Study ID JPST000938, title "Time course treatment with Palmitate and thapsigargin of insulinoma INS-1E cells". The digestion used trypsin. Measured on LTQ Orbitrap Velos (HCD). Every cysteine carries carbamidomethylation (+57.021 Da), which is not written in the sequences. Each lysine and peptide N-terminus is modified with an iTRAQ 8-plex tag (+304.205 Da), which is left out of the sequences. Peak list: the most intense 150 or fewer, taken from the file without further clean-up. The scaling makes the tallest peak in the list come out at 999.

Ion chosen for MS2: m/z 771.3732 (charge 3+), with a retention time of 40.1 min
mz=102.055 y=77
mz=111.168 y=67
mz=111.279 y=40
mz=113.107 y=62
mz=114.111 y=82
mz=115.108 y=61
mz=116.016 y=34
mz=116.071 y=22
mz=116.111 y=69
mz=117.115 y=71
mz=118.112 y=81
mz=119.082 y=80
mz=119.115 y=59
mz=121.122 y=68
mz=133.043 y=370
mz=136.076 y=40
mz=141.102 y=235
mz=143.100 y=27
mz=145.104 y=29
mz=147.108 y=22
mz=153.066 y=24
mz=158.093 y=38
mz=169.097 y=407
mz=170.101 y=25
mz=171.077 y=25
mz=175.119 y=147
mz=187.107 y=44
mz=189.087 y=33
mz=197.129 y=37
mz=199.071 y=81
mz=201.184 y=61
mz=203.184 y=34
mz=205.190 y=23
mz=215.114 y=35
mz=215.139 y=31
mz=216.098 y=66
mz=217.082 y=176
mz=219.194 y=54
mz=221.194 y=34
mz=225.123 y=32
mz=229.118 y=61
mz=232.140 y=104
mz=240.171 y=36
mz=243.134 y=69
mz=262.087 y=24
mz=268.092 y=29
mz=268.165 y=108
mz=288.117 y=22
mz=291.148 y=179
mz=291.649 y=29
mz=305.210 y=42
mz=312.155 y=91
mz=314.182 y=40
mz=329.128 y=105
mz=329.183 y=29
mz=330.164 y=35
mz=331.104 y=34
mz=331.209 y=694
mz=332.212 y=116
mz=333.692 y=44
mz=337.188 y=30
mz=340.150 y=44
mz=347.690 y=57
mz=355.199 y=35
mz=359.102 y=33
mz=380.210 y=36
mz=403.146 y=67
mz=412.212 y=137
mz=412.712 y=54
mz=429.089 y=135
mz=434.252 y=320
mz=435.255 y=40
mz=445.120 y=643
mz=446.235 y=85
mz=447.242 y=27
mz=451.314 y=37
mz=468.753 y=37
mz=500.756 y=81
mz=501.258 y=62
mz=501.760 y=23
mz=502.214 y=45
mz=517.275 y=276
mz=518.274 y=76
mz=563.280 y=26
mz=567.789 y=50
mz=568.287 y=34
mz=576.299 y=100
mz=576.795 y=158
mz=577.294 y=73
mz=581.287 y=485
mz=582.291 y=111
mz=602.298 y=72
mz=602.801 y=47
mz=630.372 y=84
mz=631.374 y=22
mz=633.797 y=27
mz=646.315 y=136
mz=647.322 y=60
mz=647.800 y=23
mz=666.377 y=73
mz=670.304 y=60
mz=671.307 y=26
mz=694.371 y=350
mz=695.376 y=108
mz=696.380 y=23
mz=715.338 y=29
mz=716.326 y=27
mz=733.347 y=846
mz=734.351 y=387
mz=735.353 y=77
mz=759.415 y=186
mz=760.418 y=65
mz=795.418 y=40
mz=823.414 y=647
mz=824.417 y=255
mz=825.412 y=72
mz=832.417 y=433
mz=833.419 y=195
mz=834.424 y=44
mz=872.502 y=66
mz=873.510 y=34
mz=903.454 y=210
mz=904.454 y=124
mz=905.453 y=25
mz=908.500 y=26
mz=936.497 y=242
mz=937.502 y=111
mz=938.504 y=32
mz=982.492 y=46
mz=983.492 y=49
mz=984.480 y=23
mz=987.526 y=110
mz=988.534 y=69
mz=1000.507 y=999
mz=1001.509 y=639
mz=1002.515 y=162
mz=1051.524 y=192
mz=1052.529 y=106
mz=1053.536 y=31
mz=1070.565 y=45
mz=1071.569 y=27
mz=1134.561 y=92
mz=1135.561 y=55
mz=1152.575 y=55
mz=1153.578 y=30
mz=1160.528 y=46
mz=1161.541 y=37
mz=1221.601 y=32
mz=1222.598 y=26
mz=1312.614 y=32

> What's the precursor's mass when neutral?
First m/z − 1.00728, then × 3: 2311.098 Da.

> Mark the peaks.
175.119 is y1, 232.140 is y2, 331.209 is y3, 446.235 is y4, 517.275 is y5, 646.315 is y6, 733.347 is y7, 832.417 is y8, 903.454 is y9, 1000.507 is y10, 500.756 is y10^2, 1160.528 is y11, 434.252 is b1, 581.287 is b2, 694.371 is b3, 823.414 is b4, 936.497 is b5, 1051.524 is b6, 1152.575 is b7, 1312.614 is b8, 158.093 is y1-17, 215.114 is y2-17, 314.182 is y3-17, 715.338 is y7-18, 716.326 is y7-17, 982.492 is y10-18, 563.280 is b2-18, 630.372 is b3-64, 759.415 is b4-64, 872.502 is b5-64, 987.526 is b6-64, 1134.561 is b7-18, 666.377 is a3, 795.418 is a4, 908.500 is a5, 141.102 is int. PA-28, 169.097 is int. PA, 187.107 is int. VS, 189.087 is int. DT-28, 199.071 is int. DT-18, 215.139 is int. IE-28, 217.082 is int. DT, 225.123 is int. IE-18, 229.118 is int. LD, 243.134 is int. IE, 262.087 is int. TC, 268.165 is int. PAV, 288.117 is int. SEA, 312.155 is int. LDT-18, 329.128 is int. CPA, 330.164 is int. LDT, 355.199 is int. PAVS, 403.146 is int. SEAD, 102.055 is E immonium, 133.043 is C(cam) immonium, 305.210 is whole tag, 113.107 is tag reporter, 114.111 is tag reporter, 115.108 is tag reporter, 116.111 is tag reporter, 117.115 is tag reporter, 118.112 is tag reporter, 119.115 is tag reporter, 121.122 is tag reporter, 170.101 is int. PA 13C, 332.212 is y3 13C, 435.255 is b1 13C, 447.242 is y4 13C, 501.258 is y10^2 13C, 501.760 is y10^2 13C2, 518.274 is y5 13C, 582.291 is b2 13C, 631.374 is b3-64 13C, 647.322 is y6 13C, 695.376 is b3 13C, 696.380 is b3 13C2, 734.351 is y7 13C, 735.353 is y7 13C2, 760.418 is b4-64 13C, 824.417 is b4 13C, 825.412 is b4 13C2, 833.419 is y8 13C, 834.424 is y8 13C2, 873.510 is b5-64 13C, 904.454 is y9 13C, 905.453 is y9 13C2, 937.502 is b5 13C, 938.504 is b5 13C2, 983.492 is y10-18 13C, 984.480 is y10-18 13C2, 988.534 is b6-64 13C, 1001.509 is y10 13C, 1002.515 is y10 13C2, 1052.529 is b6 13C, 1053.536 is b6 13C2, 1135.561 is b7-18 13C, 1153.578 is b7 13C, 1161.541 is y11 13C

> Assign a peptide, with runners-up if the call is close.
EM(ox)IELDTCPAVSEADVGR 99%

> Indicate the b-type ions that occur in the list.
b1, b2, b3, b4, b5, b6, b7 and b8.

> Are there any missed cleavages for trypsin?
None.

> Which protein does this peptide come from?
Protein SON (Son, F1MAQ7, Rattus norvegicus), residues 1598 to 1615.

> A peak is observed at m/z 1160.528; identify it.
The peak at m/z 1160.528 is the ion y11, which here means the last 11 residues (CPAVSEADVGR), charge 1+.